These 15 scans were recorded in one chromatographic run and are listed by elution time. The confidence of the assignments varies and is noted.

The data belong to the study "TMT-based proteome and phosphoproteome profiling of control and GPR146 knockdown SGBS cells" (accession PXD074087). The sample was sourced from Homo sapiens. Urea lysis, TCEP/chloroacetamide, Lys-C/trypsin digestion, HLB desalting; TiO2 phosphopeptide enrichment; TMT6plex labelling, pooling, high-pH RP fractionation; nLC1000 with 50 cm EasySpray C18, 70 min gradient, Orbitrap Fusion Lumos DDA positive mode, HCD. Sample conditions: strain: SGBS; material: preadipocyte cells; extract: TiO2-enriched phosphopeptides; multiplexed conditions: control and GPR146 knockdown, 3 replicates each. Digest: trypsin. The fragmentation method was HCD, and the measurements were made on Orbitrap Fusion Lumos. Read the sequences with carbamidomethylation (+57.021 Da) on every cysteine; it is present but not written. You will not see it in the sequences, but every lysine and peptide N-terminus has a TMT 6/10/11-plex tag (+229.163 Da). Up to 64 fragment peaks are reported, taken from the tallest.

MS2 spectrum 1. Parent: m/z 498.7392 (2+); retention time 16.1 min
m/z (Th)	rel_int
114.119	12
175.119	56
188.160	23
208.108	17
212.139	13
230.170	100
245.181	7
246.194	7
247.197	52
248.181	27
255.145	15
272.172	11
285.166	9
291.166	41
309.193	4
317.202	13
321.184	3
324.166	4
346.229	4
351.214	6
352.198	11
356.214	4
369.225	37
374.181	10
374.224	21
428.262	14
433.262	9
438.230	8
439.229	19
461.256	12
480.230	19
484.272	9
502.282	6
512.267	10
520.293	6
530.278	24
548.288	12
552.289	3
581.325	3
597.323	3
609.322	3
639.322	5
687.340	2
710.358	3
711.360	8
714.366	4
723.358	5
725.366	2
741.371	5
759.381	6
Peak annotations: 175.119 y1 +R; 272.172 y2 +P; 369.225 y3 +P; 317.202 b1 +S; 374.224 b2 +G; 461.256 b3 +S; 255.145 y2-NH3; 351.214 y3-H2O; 352.198 y3-NH3; 356.214 b2-H2O; 530.278 b4-H3PO4; 346.229 a2; 433.262 a3; 230.170 intact tag
Candidate: SGSS(+79.97)PPR
Confidence in the match: 99%

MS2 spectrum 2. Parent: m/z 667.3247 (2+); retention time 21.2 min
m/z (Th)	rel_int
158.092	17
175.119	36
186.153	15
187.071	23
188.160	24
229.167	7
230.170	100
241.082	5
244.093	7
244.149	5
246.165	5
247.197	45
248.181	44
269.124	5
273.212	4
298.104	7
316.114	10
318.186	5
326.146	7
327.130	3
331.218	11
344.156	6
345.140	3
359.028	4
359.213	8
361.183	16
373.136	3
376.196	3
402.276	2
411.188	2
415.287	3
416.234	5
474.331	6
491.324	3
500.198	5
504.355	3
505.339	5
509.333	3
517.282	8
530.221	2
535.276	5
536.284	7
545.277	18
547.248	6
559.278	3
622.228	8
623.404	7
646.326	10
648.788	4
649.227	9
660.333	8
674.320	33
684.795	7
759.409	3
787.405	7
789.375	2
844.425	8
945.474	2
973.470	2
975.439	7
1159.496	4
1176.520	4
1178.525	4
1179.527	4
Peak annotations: 175.119 y1 +R; 361.183 y3 +GE; 547.248 y5 +GE; 660.333 y6 +L; 789.375 y7 +E; 975.439 y9 +GE; 359.213 b1 +E; 416.234 b2 +G; 545.277 b3 +E; 674.320 b4 +E; 787.405 b5 +L; 844.425 b6 +G; 973.470 b7 +E; 158.092 y1-NH3; 344.156 y3-NH3; 530.221 y5-NH3; 331.218 a1; 517.282 a3; 646.326 a4; 759.409 a5; 945.474 a7; 244.093 int. GEG; 298.104 int. GEE-H2O; 316.114 int. GEE; 373.136 int. GEGE; 230.170 intact tag
Candidate: EGEELGEGER
Confidence in the match: 99%

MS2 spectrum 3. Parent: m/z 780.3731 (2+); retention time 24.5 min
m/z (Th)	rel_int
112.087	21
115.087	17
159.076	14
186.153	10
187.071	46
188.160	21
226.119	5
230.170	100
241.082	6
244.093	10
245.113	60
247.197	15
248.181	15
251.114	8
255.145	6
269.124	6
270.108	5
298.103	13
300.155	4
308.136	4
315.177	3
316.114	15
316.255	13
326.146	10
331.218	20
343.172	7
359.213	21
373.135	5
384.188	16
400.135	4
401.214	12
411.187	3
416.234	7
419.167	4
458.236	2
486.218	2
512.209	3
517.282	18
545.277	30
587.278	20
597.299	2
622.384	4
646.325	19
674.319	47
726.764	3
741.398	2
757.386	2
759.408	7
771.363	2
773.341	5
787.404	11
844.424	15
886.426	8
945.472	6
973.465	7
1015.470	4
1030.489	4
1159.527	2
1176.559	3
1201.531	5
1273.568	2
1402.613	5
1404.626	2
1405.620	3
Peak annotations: 245.113 y2 +PE; 401.214 y3 +R; 587.278 y5 +GE; 773.341 y7 +GE; 886.426 y8 +L; 1015.470 y9 +E; 1201.531 y11 +GE; 359.213 b1 +E; 416.234 b2 +G; 545.277 b3 +E; 674.319 b4 +E; 787.404 b5 +L; 844.424 b6 +G; 973.465 b7 +E; 1030.489 b8 +G; 1159.527 b9 +E; 384.188 y3-NH3; 331.218 a1; 517.282 a3; 646.325 a4; 759.408 a5; 945.472 a7; 771.363 p-H2O^2+; 159.076 int. GE-CO; 187.071 int. GE; 244.093 int. GEG; 298.103 int. GEE-H2O; 300.155 int. ELG; 316.114 int. GEE; 343.172 int. GER; 373.135 int. GEGE; 112.087 immonium R-NH3; 230.170 intact tag
Candidate: EGEELGEGERPE
Confidence in the match: 99%

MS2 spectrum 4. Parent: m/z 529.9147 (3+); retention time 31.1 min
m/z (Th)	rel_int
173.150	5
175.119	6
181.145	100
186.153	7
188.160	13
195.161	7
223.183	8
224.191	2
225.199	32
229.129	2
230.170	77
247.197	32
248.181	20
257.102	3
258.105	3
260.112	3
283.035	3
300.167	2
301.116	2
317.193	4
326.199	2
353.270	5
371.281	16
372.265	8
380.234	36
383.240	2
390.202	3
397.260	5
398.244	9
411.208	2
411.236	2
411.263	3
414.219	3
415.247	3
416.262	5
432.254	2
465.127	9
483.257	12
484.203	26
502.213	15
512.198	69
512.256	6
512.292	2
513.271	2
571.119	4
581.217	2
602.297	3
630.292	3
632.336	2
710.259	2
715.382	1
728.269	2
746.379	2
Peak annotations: 175.119 y1 +R; 317.193 y3 +AA; 416.262 y4 +V; 632.336 y6 +SE; 746.379 y7 +N; 512.198 b2 +S(+79.97)D; 728.269 b4 +SE; 229.129 y2-NH3; 300.167 y3-NH3; 414.219 b2-H3PO4; 581.217 b3-H2O; 630.292 b4-H3PO4; 710.259 b4-H2O; 484.203 a2; 230.170 intact tag
Candidate: S(+79.97)DSELNSEVAAR picked at isotope +1
Confidence in the match: 95%
Next best: SDS(+79.97)ELNSEVAAR picked at isotope +1 (confidence 5%)
The peaks do not settle the modification site.

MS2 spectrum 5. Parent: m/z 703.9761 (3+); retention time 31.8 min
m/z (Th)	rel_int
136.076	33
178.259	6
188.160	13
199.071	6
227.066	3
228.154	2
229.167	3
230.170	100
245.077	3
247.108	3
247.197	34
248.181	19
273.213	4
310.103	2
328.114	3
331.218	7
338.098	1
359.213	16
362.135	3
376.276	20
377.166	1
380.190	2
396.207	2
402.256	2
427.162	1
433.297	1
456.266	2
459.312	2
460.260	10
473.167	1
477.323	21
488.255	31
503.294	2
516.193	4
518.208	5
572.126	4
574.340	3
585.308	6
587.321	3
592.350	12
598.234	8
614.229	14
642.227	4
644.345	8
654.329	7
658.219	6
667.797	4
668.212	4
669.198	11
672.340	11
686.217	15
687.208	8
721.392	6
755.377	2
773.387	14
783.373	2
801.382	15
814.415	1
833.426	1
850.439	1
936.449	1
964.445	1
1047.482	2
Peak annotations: 376.276 y1 +K; 477.323 y2 +T; 592.350 y3 +D; 721.392 y4 +E; 850.439 y5 +E; 359.213 b1 +E; 488.255 b2 +E; 585.308 b3 +P; 672.340 b4 +S; 801.382 b5 +E; 964.445 b6 +Y; 459.312 y2-H2O; 574.340 y3-H2O; 654.329 b4-H2O; 783.373 b5-H2O; 1047.482 b7-H3PO4; 331.218 a1; 460.260 a2; 644.345 a4; 773.387 a5; 936.449 a6; 136.076 immonium Y; 230.170 intact tag
Candidate: EEPSEYT(+79.97)DEEDTK
Confidence in the match: 98%

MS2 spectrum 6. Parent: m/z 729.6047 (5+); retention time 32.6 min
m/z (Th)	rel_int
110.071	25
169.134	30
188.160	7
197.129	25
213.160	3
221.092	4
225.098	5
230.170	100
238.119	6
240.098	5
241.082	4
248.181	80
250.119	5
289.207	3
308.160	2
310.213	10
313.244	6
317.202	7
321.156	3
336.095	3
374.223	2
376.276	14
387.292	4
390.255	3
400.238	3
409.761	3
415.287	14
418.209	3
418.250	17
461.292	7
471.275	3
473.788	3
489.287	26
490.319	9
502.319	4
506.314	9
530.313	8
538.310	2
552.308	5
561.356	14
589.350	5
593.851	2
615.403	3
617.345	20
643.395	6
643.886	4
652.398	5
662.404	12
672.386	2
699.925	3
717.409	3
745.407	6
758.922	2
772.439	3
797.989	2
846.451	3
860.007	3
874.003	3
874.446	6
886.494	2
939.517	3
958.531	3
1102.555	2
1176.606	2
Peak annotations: 376.276 y1 +K; 317.202 b1 +S; 418.250 b2 +T; 489.287 b3 +A; 400.238 b2-H2O; 471.275 b3-H2O; 289.207 a1; 390.255 a2; 461.292 a3; 110.071 immonium H; 230.170 intact tag
Candidate: STAVTRTSSIHQLIAPASYS(+79.97)PIQPHSLIK picked at isotope +2
Confidence in the match: 25%
Next best: STAVTRTSSIHQLIAPASYSPIQPHS(+79.97)LIK picked at isotope +2 (confidence 20%); STAVTRTSSIHQLIAPAS(+79.97)YSPIQPHSLIK picked at isotope +2 (confidence 5%); STAVTRTSSIHQLIAPASY(+79.97)SPIQPHSLIK picked at isotope +2 (confidence 5%); none of these (confidence 45%)
The peaks do not settle the modification site.

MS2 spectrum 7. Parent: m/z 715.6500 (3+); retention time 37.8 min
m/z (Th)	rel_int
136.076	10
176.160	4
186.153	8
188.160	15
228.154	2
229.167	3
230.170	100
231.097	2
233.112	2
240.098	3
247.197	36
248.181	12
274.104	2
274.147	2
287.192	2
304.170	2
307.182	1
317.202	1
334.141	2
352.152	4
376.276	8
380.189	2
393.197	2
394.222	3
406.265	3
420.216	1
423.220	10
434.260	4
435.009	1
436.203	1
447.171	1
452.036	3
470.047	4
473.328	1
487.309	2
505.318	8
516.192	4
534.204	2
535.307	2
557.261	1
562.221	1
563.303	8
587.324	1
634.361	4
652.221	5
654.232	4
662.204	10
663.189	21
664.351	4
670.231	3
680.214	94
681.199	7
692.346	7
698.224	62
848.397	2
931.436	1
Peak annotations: 376.276 y1 +K; 505.318 y2 +E; 634.361 y3 +E; 287.192 b1 +G; 434.260 b2 +F; 563.303 b3 +E; 692.346 b4 +E; 487.309 y2-H2O; 848.397 b6-H3PO4; 406.265 a2; 535.307 a3; 664.351 a4; 136.076 immonium Y; 230.170 intact tag
Candidate: GFEES(+79.97)SETGDYEEK
Confidence in the match: 35%
Next best: GFEESS(+79.97)ETGDYEEK (confidence 25%); GFEESSETGDY(+79.97)EEK (confidence 20%); GFEESSET(+79.97)GDYEEK (confidence 10%)
The peaks do not settle the modification site.

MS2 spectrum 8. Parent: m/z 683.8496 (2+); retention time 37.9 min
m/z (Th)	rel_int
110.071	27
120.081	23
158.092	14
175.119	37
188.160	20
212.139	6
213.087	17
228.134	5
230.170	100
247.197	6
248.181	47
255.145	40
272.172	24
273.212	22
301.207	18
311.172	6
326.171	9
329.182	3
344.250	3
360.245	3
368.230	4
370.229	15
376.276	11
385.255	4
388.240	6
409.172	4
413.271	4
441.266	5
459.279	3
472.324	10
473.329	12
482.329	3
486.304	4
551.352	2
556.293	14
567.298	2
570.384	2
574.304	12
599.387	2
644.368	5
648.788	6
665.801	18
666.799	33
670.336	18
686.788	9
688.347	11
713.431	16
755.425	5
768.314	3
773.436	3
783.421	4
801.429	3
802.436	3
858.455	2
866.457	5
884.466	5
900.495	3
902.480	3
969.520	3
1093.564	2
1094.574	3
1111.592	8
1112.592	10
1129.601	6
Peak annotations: 175.119 y1 +R; 272.172 y2 +P; 385.255 y3 +L; 486.304 y4 +T; 599.387 y5 +L; 713.431 y6 +N; 301.207 b1 +A; 768.314 b5; 158.092 y1-NH3; 255.145 y2-NH3; 368.230 y3-NH3; 370.229 b2-H3PO4; 441.266 b3-H3PO4; 556.293 b4-H3PO4; 670.336 b5-H3PO4; 783.421 b6-H3PO4; 884.466 b7-H3PO4; 273.212 a1; 311.172 int. NLT-H2O; 329.182 int. NLT; 230.170 intact tag
Candidate: AS(+79.97)ADNLTLPR
Confidence in the match: 99%

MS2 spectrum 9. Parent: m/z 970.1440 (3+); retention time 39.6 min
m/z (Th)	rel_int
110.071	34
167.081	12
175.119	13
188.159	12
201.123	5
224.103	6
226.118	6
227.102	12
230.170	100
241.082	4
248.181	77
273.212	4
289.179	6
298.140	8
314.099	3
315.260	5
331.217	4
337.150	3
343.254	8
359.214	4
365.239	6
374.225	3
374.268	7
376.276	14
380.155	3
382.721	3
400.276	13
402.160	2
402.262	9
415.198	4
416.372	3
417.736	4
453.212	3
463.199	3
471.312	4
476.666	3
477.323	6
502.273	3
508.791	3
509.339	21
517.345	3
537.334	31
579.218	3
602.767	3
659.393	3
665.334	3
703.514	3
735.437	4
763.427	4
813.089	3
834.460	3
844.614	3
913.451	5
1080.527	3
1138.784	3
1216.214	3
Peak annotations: 175.119 y1 +R; 502.273 y4 +AQQ; 665.334 y5 +Y; 913.451 y7 +FT; 343.254 b1 +L; 400.276 b2 +G; 537.334 b3 +H; 763.427 b5 +PE; 834.460 b6 +A; 417.736 b6^2+; 508.791 b8-H3PO4^2+; 315.260 a1; 509.339 a3; 735.437 a5; 298.140 int. PEA; 110.071 immonium H; 230.170 intact tag
Candidate: LGHPEALS(+79.97)AGTGSPQPPSFTYAQQR picked at isotope +2
Confidence in the match: 40%
Next best: LGHPEALSAGTGSPQPPS(+79.97)FTYAQQR picked at isotope +2 (confidence 25%); LGHPEALSAGTGS(+79.97)PQPPSFTYAQQR picked at isotope +2 (confidence 20%); none of these (confidence 15%)
The peaks do not settle the modification site.

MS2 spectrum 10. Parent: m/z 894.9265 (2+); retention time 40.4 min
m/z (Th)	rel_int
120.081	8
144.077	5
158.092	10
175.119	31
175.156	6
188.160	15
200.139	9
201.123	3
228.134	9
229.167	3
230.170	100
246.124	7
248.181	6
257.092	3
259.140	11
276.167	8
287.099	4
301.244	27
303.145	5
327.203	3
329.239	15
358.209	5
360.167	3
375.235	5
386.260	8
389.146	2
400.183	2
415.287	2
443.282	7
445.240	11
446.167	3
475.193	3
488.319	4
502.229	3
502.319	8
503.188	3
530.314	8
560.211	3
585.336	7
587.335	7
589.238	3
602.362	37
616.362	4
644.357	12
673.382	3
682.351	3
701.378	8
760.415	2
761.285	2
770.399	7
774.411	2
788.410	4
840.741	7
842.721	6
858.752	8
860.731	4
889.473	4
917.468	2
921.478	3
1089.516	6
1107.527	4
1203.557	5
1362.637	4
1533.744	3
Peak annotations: 175.119 y1 +R; 276.167 y2 +T; 375.235 y3 +V; 488.319 y4 +L; 602.362 y5 +N; 774.411 y7 +GD; 921.478 y8 +F; 329.239 b1 +V; 386.260 b2 +G; 443.282 b3 +G; 530.314 b4 +S; 587.335 b5 +G; 644.357 b6 +G; 701.378 b7 +G; 158.092 y1-NH3; 259.140 y2-NH3; 358.209 y3-NH3; 585.336 y5-NH3; 1362.637 y15-H3PO4; 770.399 b8-H3PO4; 917.468 b9-H3PO4; 1089.516 b11-H3PO4; 1203.557 b12-H3PO4; 301.244 a1; 415.287 a3; 502.319 a4; 616.362 a6; 673.382 a7; 200.139 int. NL-CO; 201.123 int. VT; 228.134 int. NL; 287.099 int. GDN; 327.203 int. NLV; 400.183 int. GDNL; 120.081 immonium F; 230.170 intact tag
Candidate: VGGSGGGS(+79.97)FGDNLVTR
Confidence in the match: 99%

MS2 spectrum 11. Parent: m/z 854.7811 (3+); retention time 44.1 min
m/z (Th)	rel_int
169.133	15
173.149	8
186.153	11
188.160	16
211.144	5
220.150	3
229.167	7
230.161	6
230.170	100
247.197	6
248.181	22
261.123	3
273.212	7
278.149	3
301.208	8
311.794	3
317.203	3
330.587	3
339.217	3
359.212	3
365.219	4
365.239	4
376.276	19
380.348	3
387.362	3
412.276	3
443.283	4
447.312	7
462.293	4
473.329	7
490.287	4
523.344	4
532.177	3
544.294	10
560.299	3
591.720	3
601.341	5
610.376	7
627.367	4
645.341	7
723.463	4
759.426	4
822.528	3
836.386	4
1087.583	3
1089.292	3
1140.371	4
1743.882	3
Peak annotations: 376.276 y1 +K; 523.344 y2 +F; 610.376 y3 +S; 723.463 y4 +I; 822.528 y5 +V; 301.208 b1 +A; 544.294 b3 +QD; 645.341 b4 +T; 273.212 a1; 230.170 intact tag
Candidate: AQDTISRGSDDS(+79.97)VPVISFK picked at isotope +2
Confidence in the match: 50%
Next best: AQDTISRGS(+79.97)DDSVPVISFK picked at isotope +2 (confidence 20%); AQDTIS(+79.97)RGSDDSVPVISFK picked at isotope +2 (confidence 20%)
The peaks do not settle the modification site.

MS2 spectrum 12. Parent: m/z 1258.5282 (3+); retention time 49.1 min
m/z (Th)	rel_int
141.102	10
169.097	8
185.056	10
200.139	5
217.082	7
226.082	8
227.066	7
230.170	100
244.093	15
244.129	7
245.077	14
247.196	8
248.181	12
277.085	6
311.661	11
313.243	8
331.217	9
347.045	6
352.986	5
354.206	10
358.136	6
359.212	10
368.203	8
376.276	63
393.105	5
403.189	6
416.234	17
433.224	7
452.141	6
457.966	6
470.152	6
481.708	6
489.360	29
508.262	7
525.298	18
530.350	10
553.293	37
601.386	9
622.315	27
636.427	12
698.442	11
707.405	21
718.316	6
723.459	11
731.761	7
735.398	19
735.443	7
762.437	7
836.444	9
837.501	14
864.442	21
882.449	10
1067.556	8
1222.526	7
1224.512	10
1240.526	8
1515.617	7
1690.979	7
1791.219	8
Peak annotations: 376.276 y1 +K; 489.360 y2 +L; 636.427 y3 +F; 723.459 y4 +S; 837.501 y5 +N; 1067.556 y7 +DD; 359.212 b1 +E; 416.234 b2 +G; 553.293 b3 +H; 481.708 b6^2+ +S(+79.97)LE; 622.315 b4-H3PO4; 311.661 b4-H3PO4^2+; 735.398 b5-H3PO4; 368.203 b5-H3PO4^2+; 864.442 b6-H3PO4; 331.217 a1; 525.298 a3; 217.082 int. DE-CO; 226.082 int. EN-H2O; 227.066 int. DE-H2O; 244.093 int. EN; 245.077 int. DE; 277.085 int. EM(+15.99); 358.136 int. NEN; 230.170 intact tag
Candidate: EGHS(+79.97)LEM(+15.99)ENENLVENGADS(+79.97)DEDDNSFLK picked at isotope +2
Confidence in the match: 60%
Next best: EGHS(+79.97)LEM(+15.99)ENENLVEN(+0.98)GADS(+79.97)DEDDNSFLK picked at isotope +1 (confidence 20%); none of these (confidence 20%)
A deamidated peptide is hard to tell from a heavier isotope of the unmodified one.

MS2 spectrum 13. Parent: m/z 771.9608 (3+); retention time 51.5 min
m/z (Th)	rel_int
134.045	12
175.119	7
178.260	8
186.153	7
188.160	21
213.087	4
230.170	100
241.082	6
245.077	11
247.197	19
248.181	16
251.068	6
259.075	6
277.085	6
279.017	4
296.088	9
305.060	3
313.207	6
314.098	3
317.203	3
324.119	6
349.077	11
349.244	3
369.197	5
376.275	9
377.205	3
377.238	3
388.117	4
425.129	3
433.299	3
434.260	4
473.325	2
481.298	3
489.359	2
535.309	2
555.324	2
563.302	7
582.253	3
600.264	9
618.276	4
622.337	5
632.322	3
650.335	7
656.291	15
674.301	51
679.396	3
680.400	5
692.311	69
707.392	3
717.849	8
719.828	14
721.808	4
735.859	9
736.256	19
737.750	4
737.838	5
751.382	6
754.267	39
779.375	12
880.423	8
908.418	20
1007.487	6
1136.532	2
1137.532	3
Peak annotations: 134.045 y1 +D; 377.238 b1 +F; 434.260 b2 +G; 563.302 b3 +E; 650.335 b4 +S; 779.375 b5 +E; 908.418 b6 +E; 1007.487 b7 +V; 1136.532 b8 +E; 245.077 y2-H2O; 632.322 b4-H2O; 349.244 a1; 535.309 a3; 622.337 a4; 751.382 a5; 880.423 a6; 230.170 intact tag; 1137.532 b8 M+1
Candidate: FGESEEVEM(+15.99)EVES(+79.97)DEED
Confidence in the match: 90%

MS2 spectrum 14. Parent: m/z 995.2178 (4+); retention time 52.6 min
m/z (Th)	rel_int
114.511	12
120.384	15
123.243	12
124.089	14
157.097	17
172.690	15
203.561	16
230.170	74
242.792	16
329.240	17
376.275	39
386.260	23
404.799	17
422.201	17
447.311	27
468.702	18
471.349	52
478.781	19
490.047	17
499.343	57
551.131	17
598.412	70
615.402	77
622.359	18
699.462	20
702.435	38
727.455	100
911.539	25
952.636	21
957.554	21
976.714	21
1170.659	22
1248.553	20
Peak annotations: 376.275 y1 +K; 447.311 y2 +A; 615.402 y4 +PA; 702.435 y5 +S; 957.554 y8 +PSA; 329.240 b1 +V; 386.260 b2 +G; 499.343 b3 +I; 598.412 b4 +V; 727.455 b5 +E; 911.539 b7 +PS; 1170.659 b10 +SAT; 471.349 a3; 699.462 a5; 230.170 intact tag
Candidate: VGIVEPSSATSGDS(+79.97)DDAAPSGSGTLSST(+79.97)PPSASPAAK picked at isotope +1
Confidence in the match: 10%
Next best: VGIVEPSSATSGDSDDAAPSGSGTLSS(+79.97)T(+79.97)PPSASPAAK picked at isotope +1 (confidence 10%); VGIVEPSSATSGDSDDAAPSGSGTLS(+79.97)ST(+79.97)PPSASPAAK picked at isotope +1 (confidence 10%); VGIVEPSSATSGDSDDAAPS(+79.97)GSGTLSST(+79.97)PPSASPAAK picked at isotope +1 (confidence 10%); none of these (confidence 60%)
The peaks do not settle the modification site.

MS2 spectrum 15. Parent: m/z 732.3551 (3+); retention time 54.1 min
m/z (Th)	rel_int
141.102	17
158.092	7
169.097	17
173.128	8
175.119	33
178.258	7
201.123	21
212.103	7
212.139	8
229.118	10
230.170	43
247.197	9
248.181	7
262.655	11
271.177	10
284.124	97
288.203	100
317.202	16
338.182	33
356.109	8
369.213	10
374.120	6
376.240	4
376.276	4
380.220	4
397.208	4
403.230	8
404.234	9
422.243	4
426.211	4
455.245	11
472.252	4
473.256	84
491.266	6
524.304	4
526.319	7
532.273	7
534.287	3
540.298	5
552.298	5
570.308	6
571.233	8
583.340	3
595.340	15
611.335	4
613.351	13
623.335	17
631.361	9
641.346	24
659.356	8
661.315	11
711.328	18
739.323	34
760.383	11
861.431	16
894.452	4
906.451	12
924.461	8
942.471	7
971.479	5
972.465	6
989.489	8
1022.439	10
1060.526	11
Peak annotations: 175.119 y1 +R; 288.203 y2 +L; 403.230 y3 +D; 532.273 y4 +E; 661.315 y5 +Q(+0.98); 760.383 y6 +V; 317.202 b1 +S; 404.234 b2 +S; 491.266 b3 +S; 659.356 b5 +PA; 942.471 b8 +PAD; 158.092 y1-NH3; 271.177 y2-NH3; 971.479 y8-H3PO4; 473.256 b3-H2O; 570.308 b4-H2O; 641.346 b5-H2O; 924.461 b8-H2O; 376.240 a2; 631.361 a5; 141.102 int. PA-CO; 169.097 int. PA; 201.123 int. DI-CO; 229.118 int. DI; 284.124 int. PAD; 356.109 int. Q(+0.98)ED-H2O; 374.120 int. Q(+0.98)ED; 397.208 int. PADI; 230.170 intact tag
Candidate: SSSPAPADIAQT(+79.97)VQ(+0.98)EDLR
Confidence in the match: 80%
Next best: SSS(+79.97)PAPADIAQTVQEDLR picked at isotope +1 (confidence 10%)